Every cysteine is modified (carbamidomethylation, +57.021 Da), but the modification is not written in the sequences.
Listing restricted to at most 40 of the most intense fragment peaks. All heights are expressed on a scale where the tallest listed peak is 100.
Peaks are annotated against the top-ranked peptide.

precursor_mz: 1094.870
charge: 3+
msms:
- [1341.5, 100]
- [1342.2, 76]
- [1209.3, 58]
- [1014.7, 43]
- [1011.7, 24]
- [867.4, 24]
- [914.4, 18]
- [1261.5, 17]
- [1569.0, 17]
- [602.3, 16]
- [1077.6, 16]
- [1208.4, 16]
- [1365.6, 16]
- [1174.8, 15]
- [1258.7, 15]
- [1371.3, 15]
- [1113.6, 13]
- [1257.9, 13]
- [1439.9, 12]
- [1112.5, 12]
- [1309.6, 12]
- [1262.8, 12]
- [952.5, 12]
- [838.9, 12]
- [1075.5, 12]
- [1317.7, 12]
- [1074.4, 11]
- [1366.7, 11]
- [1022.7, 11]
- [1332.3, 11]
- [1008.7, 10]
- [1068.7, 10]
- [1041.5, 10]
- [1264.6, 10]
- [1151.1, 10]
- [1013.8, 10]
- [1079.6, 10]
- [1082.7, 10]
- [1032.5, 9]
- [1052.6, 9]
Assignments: 1112.5 y9; 1365.6 y12 +GPV; 1011.7 y18^2+; 1208.4 y22^2+; 1341.5 y25^2+ +PPA; 602.3 b6; 867.4 b9 +PPA; 1261.5 b13; 1309.6 b26^2+; 1569.0 b30^2+; 1151.1 y21-18^2+; 1332.3 y25-18^2+; 1366.7 y12 isotope
Ranked matches: {"DSSLAQPPAPPTVPEAMVEGPVSTEEFLQMK": "low"}

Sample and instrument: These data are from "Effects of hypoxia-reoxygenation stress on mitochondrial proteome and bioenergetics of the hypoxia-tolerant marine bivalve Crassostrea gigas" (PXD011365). The sample material stems from Magallana gigas. Conditions of this sample: material: gill mitochondria; extract: phosphoprotein-enriched mitochondrial proteins. Digestion of the proteins employed trypsin. Fragment masses are of low resolution, good to about 0.5 m/z.